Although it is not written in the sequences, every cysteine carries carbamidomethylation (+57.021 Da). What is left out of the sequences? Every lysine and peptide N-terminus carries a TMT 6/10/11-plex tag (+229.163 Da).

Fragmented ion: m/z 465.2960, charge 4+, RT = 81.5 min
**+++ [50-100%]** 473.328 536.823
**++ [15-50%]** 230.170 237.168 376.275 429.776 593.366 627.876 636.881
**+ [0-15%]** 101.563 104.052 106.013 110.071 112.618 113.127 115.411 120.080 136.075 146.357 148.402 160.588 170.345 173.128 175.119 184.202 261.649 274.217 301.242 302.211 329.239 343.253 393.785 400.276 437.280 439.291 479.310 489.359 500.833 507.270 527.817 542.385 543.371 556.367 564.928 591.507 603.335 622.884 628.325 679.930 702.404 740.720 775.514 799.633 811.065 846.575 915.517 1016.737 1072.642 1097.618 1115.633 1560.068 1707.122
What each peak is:
| m/z | ion |
|---|---|
| 376.275 | y1 |
| 473.328 | y2 |
| 237.168 | y2 2+ |
| 329.239 | b1 |
| 429.776 | b4 2+ |
| 479.310 | b5 2+ |
| 1072.642 | b6 |
| 536.823 | b6 2+ |
| 593.366 | b7 2+ |
| 636.881 | b8 2+ |
| 527.817 | b6-H2O 2+ |
| 627.876 | b8-H2O 2+ |
| 301.242 | a1 |
| 230.170 | whole tag |
Possible identities: {"VKGDVDLSLPK": "confident"}
Elemental formula: C76[13C]12H151N16[15N]3O23 | Calculated mass: 1857.1544 Da | Mass error: +0.3 ppm | Bond coverage: 8 of 10 | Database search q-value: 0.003 | From protein: AHNAK nucleoprotein (AHNAK, A0ABI8ARF9) | Protein's organism: Felis catus | Observed mass: 1857.155 Da | Order taken from the database: K2-D4

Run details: Organism: Felis catus. Sample details: material: kidney medulla. The proteins underwent trypsin digestion. Run on Orbitrap Fusion Lumos.